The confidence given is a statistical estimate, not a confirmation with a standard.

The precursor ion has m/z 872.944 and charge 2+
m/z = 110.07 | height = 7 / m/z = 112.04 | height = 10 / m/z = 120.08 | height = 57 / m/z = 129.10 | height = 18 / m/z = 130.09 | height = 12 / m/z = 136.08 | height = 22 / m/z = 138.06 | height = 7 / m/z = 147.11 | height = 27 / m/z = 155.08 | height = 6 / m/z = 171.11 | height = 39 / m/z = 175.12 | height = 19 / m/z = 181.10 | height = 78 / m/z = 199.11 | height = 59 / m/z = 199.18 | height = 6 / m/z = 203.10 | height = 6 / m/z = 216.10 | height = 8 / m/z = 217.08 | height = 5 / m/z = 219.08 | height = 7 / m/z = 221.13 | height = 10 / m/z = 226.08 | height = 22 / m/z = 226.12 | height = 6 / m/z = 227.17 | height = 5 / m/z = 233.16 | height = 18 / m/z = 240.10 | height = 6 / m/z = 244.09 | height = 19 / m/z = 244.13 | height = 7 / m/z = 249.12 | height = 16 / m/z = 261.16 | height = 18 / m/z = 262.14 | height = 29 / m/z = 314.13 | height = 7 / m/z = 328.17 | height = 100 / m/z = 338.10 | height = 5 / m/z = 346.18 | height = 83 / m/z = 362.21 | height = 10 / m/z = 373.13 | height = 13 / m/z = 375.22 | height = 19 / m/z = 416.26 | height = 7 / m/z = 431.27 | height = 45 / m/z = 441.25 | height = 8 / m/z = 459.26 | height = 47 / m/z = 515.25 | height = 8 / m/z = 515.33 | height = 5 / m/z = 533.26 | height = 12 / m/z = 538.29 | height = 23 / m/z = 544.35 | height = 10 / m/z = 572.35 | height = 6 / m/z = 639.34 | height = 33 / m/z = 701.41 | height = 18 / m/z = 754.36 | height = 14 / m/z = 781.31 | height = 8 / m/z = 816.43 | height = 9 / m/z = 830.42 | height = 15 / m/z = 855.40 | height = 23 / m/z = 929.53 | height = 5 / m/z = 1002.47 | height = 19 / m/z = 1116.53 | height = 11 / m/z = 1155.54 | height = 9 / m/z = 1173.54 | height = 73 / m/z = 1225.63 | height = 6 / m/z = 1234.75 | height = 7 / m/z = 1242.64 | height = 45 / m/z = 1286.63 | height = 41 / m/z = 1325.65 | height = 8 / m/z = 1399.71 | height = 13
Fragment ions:
mz,ion
147.11,y1
262.14,y2
375.22,y3
538.29,y4
639.34,y5
754.36,y6
855.40,y7
1002.47,y8
1116.53,y9
1173.54,y10
1286.63,y11
1399.71,y12
199.11,b2
346.18,b3
459.26,b4
572.35,b5
129.10,y1-H2O
130.09,y1-NH3
244.13,y2-H2O
1155.54,y10-H2O
181.10,b2-H2O
328.17,b3-H2O
441.25,b4-H2O
171.11,a2
431.27,a4
544.35,a5
199.18,internal-LL-CO
217.08,internal-TD
221.13,internal-TF-CO
227.17,internal-LL
233.16,internal-FL-CO
249.12,internal-TF
261.16,internal-FL
362.21,internal-TFL
120.08,immonium F
136.08,immonium Y
Top candidate: PTFLLGNFTDTYLDK (confidence 0.99)
Mods: none
Calculated mass: 1743.8720 Da
Matched intensity: 77%
Backbone bonds with an ion: 13 of 14
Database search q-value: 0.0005

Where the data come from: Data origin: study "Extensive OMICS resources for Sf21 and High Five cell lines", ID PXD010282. Species listed for the study: Spodoptera frugiperda and Trichoplusia ni. Experimental condition: strain: Sf21; material: cells; extract: tryptic peptides, high pH reversed-phase prefractionated; method: MaxQuant Andromeda peak list, HCD FTMS. The enzyme used for digestion was trypsin. The peak lists were processed by MaxQuant, which moves fragments of known charge to their 1+ m/z.